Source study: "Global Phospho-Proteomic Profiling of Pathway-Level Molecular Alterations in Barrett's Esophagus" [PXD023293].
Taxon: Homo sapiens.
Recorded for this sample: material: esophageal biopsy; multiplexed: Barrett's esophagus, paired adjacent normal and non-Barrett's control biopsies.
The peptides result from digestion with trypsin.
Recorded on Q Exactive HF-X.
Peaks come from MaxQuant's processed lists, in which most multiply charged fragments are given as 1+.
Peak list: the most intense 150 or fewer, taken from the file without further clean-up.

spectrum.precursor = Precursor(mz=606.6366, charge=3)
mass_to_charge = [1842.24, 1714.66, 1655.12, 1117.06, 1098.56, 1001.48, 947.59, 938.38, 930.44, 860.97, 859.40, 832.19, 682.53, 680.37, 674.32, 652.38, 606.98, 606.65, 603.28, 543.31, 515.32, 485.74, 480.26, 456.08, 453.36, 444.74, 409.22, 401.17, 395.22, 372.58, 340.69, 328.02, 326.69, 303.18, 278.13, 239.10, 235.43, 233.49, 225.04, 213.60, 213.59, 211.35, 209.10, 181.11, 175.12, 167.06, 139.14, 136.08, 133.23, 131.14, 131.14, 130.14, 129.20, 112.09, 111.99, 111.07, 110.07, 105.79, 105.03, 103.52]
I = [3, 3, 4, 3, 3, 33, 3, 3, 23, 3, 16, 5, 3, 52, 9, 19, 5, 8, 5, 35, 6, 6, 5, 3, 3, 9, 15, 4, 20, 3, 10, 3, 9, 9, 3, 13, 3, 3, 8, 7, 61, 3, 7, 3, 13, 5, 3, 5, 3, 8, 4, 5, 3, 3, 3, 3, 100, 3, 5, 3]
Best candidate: [TMT6plex]-GQGAHHAAGQAGNEAGR (prob. 99%)
Elemental formula: C70[13C]4H117N28[15N]O25
Mass error: -0.0 ppm
Bonds covered: 9 of 16
Organism: Homo sapiens
Precursor neutral mass: 1816.888 Da
Termini: one end was not made by the enzyme
Residues whose order the peaks leave open: G1-A4, G9-Q10, G12-E14, A15-G16
Ions assigned: 110.07 H immonium | 111.07 H immonium iso1 | 112.09 R-NH3 immonium | 130.14 tag reporter | 131.14 tag reporter | 131.14 tag reporter | 175.12 y1 | 181.11 internal AH-CO | 209.10 internal AH | 303.18 y3 | 340.69 b5^2 | 409.22 b6^2 | 444.74 b7^2 | 480.26 b8^2 | 515.32 a4 | 543.31 b4 | 603.28 y6 | 652.38 a5 | 674.32 y7 | 680.37 b5 | 859.40 y9 | 930.44 y10 | 1001.48 y11